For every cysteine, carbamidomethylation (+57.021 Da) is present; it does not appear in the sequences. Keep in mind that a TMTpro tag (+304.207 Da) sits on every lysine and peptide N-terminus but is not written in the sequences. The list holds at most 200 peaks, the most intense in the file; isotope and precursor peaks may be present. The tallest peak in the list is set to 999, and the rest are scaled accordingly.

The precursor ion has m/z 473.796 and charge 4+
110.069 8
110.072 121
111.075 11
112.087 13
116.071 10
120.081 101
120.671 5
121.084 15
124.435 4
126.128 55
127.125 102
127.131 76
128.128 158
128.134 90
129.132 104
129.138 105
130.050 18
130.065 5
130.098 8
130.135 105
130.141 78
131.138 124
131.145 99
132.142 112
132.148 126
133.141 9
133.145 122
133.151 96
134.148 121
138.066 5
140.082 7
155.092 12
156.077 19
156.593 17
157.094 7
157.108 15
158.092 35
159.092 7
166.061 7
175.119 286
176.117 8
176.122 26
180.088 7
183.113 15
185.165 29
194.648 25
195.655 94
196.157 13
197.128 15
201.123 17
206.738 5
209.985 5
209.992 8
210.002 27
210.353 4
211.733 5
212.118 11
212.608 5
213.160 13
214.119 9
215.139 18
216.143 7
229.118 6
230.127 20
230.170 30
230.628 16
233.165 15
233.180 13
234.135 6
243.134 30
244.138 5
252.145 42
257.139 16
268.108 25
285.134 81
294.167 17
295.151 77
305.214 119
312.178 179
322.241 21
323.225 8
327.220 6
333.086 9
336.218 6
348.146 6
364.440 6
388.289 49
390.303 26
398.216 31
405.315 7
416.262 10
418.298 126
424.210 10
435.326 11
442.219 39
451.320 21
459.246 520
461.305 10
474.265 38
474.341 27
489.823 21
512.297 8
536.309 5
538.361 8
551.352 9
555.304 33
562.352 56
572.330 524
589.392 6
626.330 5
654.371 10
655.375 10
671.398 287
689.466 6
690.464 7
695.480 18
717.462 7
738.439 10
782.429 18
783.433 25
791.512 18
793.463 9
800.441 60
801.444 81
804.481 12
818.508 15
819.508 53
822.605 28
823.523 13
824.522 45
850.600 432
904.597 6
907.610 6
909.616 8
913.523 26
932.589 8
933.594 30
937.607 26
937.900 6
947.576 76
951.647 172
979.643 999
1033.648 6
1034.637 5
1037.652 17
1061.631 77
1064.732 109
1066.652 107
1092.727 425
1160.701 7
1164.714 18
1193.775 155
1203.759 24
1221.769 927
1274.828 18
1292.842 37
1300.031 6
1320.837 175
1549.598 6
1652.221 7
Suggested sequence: IKELEVLFHR - confident, 99%
Explained intensity: 84%
Cleavages seen: 9 of 9
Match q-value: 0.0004
Protein's organism: Python bivittatus
Stretches of unproven order: none
What each peak is:
mz,ion
110.072,imm. H
111.075,imm. H isotope
112.087,imm. R-NH3
120.081,imm. F
121.084,imm. F isotope
126.128,tag reporter
127.125,tag reporter
127.131,tag reporter
128.128,tag reporter
128.134,tag reporter
129.132,tag reporter
129.138,tag reporter
130.135,tag reporter
130.141,tag reporter
131.138,tag reporter
131.145,tag reporter
132.142,tag reporter
132.148,tag reporter
133.141,tag reporter
133.145,tag reporter
133.151,tag reporter
134.148,tag reporter
156.593,y2²⁺
157.094,y2²⁺ isotope
157.108,y1-H2O
158.092,y1-NH3
175.119,y1
176.122,y1 isotope
185.165,int VL-CO
201.123,int EV-CO
213.160,int VL
215.139,int EL-CO
216.143,int EL-CO isotope
229.118,int EV
230.127,y3²⁺
243.134,int EL
244.138,int EL isotope
257.139,int FH-CO
285.134,int FH
294.167,y2-H2O
295.151,y2-NH3
305.214,tag ion
312.178,y2
390.303,a1
398.216,int LFH
418.298,b1
442.219,y3-NH3
459.246,y3
555.304,y4-NH3
562.352,int KE
572.330,y4
654.371,y5-NH3
671.398,y5
717.462,b7²⁺
782.429,y6-H2O
800.441,y6
804.481,int KELE
822.605,a2
850.600,b2
913.523,y7
951.647,a3
979.643,b3
1064.732,a4
1092.727,b4
1193.775,a5
1203.759,b5-H2O
1221.769,b5
1292.842,a6
1320.837,b6

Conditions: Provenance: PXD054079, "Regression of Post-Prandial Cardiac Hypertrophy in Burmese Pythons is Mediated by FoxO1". Source species: Python bivittatus. Proteins were proteolysed with trypsin. Instrument for these spectra: Q Exactive HF-X. Processing: isotope clusters collapsed and converted to charge 1; other peaks left as measured.